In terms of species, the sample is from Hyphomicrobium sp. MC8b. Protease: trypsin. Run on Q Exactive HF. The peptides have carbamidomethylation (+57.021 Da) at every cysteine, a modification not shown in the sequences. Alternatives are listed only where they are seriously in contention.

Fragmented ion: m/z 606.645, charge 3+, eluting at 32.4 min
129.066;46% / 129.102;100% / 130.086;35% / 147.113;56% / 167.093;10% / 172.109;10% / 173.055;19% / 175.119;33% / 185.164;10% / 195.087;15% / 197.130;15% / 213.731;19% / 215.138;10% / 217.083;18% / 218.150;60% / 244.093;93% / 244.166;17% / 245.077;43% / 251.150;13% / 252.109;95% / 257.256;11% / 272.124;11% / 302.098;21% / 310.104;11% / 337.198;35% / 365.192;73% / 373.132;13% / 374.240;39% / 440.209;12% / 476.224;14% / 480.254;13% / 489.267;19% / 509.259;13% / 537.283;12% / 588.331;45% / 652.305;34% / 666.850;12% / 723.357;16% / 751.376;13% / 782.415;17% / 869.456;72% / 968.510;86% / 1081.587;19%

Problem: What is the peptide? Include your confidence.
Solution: AGDELGGHIVSGHVDGVAK (near certain, 99%)

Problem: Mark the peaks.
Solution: 129.066 is b2 | 129.102 is y1-H2O | 130.086 is y1-NH3 | 147.113 is y1 | 167.093 is int(GH-CO) | 173.055 is int(GD) | 195.087 is int(GH) | 217.083 is int(DE-CO) | 218.150 is y2 | 244.093 is b3 | 245.077 is int(DE) | 251.150 is int(HI) | 252.109 is int(GGH) | 272.124 is int(VDG) | 302.098 is int(GDE) | 365.192 is int(LGGH) | 373.132 is b4 | 374.240 is y4 | 489.267 is y5 | 588.331 is y6 | 666.850 is y14++ | 782.415 is y8 | 869.456 is y9 | 968.510 is y10 | 1081.587 is y11

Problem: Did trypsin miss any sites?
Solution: Missed sites: 0.

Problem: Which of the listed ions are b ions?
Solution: b2, b3 and b4.